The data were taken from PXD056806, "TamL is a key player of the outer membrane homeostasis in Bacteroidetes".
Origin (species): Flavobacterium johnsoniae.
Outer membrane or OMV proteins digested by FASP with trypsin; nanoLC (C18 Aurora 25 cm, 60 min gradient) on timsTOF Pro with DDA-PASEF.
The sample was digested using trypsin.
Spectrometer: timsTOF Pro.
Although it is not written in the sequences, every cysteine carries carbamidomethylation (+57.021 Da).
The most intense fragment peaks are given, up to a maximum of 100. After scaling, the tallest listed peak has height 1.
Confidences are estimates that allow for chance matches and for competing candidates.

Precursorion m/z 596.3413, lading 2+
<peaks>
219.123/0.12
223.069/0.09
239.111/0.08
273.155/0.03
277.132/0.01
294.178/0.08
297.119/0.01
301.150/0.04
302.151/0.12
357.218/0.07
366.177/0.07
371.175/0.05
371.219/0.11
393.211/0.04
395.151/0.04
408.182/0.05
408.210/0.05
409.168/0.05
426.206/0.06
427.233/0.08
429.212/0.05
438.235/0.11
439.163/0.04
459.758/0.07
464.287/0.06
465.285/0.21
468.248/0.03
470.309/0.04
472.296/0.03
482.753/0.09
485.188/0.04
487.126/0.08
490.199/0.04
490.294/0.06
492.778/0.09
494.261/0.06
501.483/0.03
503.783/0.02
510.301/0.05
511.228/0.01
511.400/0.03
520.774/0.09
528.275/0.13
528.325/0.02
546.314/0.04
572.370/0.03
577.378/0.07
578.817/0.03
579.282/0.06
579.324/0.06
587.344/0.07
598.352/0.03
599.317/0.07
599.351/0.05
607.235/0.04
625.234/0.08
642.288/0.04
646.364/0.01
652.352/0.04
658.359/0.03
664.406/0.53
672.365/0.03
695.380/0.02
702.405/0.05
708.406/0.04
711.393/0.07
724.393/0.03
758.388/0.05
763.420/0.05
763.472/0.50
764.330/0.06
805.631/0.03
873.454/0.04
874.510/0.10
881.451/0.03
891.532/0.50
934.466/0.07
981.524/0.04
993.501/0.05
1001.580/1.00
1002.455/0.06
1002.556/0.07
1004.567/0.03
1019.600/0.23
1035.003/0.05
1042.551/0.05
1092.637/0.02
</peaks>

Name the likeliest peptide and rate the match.
TAQQVSLGLFK 99%

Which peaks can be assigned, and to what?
{"y(2)": 294.178, "y(4)": 464.287, "y(5)": 577.378, "y(6)": 664.406, "y(7)": 763.472, "y(8)": 891.532, "y(9)": 1019.600, "y(9) 2+": 510.301, "b(3)": 301.150, "b(4)": 429.212, "b(5)": 528.275, "y(8)-NH3": 874.510, "y(9)-H2O": 1001.580, "y(9)-NH3": 1002.556, "a(3)": 273.155, "precursor-H2O 2+": 587.344, "int. AQQV": 427.233}